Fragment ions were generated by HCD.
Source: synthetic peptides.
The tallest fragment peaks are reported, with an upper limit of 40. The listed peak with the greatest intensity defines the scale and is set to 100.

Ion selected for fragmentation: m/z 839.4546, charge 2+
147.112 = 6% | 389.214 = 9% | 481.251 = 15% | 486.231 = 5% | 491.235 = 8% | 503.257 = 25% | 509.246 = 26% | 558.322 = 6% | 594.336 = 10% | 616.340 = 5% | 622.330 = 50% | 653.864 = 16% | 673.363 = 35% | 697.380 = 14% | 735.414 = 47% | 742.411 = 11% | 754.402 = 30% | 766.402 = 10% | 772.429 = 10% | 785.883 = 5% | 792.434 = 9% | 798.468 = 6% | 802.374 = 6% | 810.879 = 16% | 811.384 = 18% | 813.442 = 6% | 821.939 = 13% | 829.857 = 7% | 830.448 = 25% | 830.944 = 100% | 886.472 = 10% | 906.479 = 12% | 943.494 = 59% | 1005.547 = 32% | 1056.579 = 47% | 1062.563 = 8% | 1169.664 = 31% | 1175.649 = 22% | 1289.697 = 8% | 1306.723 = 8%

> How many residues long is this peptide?
It contains 16 residues.

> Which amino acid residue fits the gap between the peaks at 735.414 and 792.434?
Spacing 57.020 -> glycine (G), residue mass 57.021.

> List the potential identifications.
AVNSHLLGNVGINNQK
Confidence: 99%

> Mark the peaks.
830.944 is parent-NH3++; 943.494 is y9; 622.330 is b6; 735.414 is b7; 1056.579 is y10; 673.363 is y6; 1005.547 is b10; 1169.664 is y11; 754.402 is y14++; 509.246 is b5; 830.448 is parent-H2O++; 503.257 is y4; 1175.649 is b12; 653.864 is y12++; 481.251 is a5; 697.380 is y13++; 906.479 is b9; 594.336 is a6; 772.429 is y7; 766.402 is b15++; 886.472 is y8; 792.434 is b8; 389.214 is y3; 1062.563 is b11; 1306.723 is y12; 1289.697 is b13; 491.235 is b5-H2O; 147.112 is y1; 486.231 is y4-NH3; 616.340 is y5

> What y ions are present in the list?
y1, y3, y4, y5, y6, y7, y8, y9, y10, y11, y12, y13 and y14.

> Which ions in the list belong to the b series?
b5, b6, b7, b8, b9, b10, b11, b12, b13 and b15.

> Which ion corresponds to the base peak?
m/z 830.944 is parent-NH3++: the whole peptide after loss of ammonia.